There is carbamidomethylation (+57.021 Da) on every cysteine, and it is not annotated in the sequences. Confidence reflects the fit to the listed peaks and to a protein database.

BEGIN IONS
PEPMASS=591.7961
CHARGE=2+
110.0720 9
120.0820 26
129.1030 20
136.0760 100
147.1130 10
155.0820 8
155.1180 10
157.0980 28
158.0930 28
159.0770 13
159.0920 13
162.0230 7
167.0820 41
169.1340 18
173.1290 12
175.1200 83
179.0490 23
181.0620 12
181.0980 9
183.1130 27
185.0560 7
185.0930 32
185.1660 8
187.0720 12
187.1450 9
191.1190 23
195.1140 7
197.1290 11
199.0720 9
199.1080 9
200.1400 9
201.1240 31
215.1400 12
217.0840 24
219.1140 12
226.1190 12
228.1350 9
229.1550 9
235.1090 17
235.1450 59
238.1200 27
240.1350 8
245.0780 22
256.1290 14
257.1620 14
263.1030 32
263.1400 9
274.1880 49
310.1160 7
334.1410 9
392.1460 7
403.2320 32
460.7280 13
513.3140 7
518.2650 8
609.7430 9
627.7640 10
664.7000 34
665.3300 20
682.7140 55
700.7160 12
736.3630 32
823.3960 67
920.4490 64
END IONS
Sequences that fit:
1. VYPSAFDEVR - very high, 99%
Mods: none
Calculated mass: 1181.5717 Da
Precursor mass error: +5.0 ppm
Matched intensity: 66%
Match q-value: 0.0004
Protein: ZP domain-containing protein (MGAL_10B042932, A0A8B6FDK2)
Position in protein: 300-309
Species: Mytilus galloprovincialis
Observed mass: 1181.578 Da
Peak identities: {"175.1200": "y1+", "274.1880": "y2+", "403.2320": "y3+", "736.3630": "y6+", "823.3960": "y7+", "920.4490": "y8+", "460.7280": "y8++", "263.1400": "b2+", "518.2650": "b5+", "665.3300": "b6+", "158.0930": "y1-NH3+", "257.1620": "y2-NH3+", "235.1450": "a2+", "157.0980": "int. PS-CO", "159.0770": "int. SA", "167.0820": "int. PS-H2O", "185.0930": "int. PS", "191.1190": "int. AF-CO", "217.0840": "int. DE-CO", "219.1140": "int. AF", "235.1090": "int. FD-CO", "238.1200": "int. PSA-H2O", "245.0780": "int. DE", "256.1290": "int. PSA", "263.1030": "int. FD", "334.1410": "int. AFD", "392.1460": "int. FDE", "120.0820": "imm. F", "136.0760": "imm. Y"}

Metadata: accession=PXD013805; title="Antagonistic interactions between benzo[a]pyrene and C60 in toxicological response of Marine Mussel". The sample analysed here came from Mytilus galloprovincialis. Conditions of this sample: material: digestive gland. Digestion enzyme: trypsin. Measurements were performed with LTQ Orbitrap Velos as the instrument.